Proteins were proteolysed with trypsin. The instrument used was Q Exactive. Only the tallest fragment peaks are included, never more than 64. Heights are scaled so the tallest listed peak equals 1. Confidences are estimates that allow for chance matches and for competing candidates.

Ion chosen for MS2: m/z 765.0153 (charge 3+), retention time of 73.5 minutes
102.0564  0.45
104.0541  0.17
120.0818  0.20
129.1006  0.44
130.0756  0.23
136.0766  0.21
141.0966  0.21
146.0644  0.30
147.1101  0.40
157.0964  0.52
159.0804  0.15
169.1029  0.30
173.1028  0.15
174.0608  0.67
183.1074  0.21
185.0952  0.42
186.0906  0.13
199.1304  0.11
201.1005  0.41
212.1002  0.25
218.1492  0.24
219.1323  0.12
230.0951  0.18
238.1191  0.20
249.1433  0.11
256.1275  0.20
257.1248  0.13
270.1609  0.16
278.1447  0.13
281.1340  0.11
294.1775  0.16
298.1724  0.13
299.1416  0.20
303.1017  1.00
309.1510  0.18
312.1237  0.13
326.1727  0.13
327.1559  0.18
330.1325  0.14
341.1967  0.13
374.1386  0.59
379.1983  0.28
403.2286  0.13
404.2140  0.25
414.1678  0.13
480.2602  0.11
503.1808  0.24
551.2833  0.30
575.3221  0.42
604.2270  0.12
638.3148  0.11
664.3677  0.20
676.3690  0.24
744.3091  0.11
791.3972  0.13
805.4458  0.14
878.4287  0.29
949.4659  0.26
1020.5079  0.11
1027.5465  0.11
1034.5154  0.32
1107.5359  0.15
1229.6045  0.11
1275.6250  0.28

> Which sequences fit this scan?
{"(ac)-MEAETSAANAPASAASDTPVTMK": "99%"}

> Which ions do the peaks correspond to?
147.1101 -> y1, 379.1983 -> y3, 575.3221 -> y5, 676.3690 -> y6, 791.3972 -> y7, 878.4287 -> y8, 949.4659 -> y9, 1020.5079 -> y10, 1107.5359 -> y11, 1275.6250 -> y13, 638.3148 -> y13(2+), 174.0608 -> b1, 303.1017 -> b2, 374.1386 -> b3, 503.1808 -> b4, 604.2270 -> b5, 129.1006 -> y1-H2O, 146.0644 -> a1, 238.1191 -> int. PAS-H2O, 256.1275 -> int. PAS, 257.1248 -> int. AAN, 330.1325 -> int. EAE, 102.0564 -> imm. E, 104.0541 -> imm. M

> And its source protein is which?
UspA domain-containing protein (KY290_001198, A0ABQ7WLJ6), residues 1 to 23.